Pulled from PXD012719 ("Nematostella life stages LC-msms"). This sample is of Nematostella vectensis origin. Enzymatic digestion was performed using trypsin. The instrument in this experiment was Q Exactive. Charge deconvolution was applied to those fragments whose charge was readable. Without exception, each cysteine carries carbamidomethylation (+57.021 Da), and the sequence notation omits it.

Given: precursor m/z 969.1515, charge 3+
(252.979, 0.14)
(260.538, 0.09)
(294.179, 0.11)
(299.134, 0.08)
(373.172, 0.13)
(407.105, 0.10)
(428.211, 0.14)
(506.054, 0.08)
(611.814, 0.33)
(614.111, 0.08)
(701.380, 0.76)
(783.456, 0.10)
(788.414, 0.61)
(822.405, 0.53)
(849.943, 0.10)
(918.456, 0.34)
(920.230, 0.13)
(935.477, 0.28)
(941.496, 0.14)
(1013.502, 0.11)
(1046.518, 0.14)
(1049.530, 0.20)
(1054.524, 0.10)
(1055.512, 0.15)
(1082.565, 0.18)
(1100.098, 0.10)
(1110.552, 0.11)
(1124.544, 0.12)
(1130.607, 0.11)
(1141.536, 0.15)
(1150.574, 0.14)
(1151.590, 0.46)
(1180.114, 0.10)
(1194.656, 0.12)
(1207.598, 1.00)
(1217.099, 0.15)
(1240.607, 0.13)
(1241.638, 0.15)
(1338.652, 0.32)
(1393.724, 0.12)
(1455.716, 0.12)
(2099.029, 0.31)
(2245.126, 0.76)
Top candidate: HNQIESLFLSAVDIMGSQFSPESLQK 90%
Chemical formula: C128H201N33O42S
Monoisotopic mass: 2904.4328 Da
Mass error: -0.0 ppm
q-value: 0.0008
Source protein: Acetyl-CoA carboxylase (NEMVEDRAFT_v1g20079, A7RXZ3)
Position in protein: 1000-1025
Order not fixed by the main ion series: H1-L7, F8-L9, S10-I14, S17-Q18, P21-K26
Fragment ions:
y11+	1207.598
y6+	701.380
y7+	788.414
b7+	822.405
b10-H2O+	1151.590
y8-NH3+	918.456
b11-H2O++	611.814
y12+	1338.652
y8+	935.477
b9+	1082.565
y10+	1150.574
y9-NH3+	1046.518
int. SAVD	373.172
b15++	849.943